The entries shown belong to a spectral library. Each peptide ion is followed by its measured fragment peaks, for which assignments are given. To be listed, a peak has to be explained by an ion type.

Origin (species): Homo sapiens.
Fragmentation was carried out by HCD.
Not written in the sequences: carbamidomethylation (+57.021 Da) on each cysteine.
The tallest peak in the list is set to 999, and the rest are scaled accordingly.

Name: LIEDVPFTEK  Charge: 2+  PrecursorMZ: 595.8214
120.081;95 [F immonium]
129.102;139 [y1-H2O]
130.086;82 [y1-NH3]
147.113;181 [y1]
199.180;999 [a2]
203.102;43 [internal TE-CO]
215.139;79 [internal IE-CO]
217.133;76 [internal PF-CO]
227.175;236 [b2]
231.097;165 [internal TE]
243.133;51 [internal IE]
245.076;62 [internal ED]
245.128;86 [internal PF]
258.144;36 [y2-H2O]
276.155;62 [y2]
311.165;42 [y5 2+]
328.165;71 [internal PFT-H2O]
344.146;38 [internal EDV]
346.176;107 [internal PFT]
358.161;52 [internal IED]
377.203;228 [y3]
378.165;100 [internal FTE]
475.219;113 [internal PFTE]
524.271;74 [y4]
603.313;124 [y5-H2O]
621.324;779 [y5]
720.392;167 [y6]
835.419;136 [y7]
946.449;88 [y8-H2O]
964.461;383 [y8]
Confidence in the match: 99%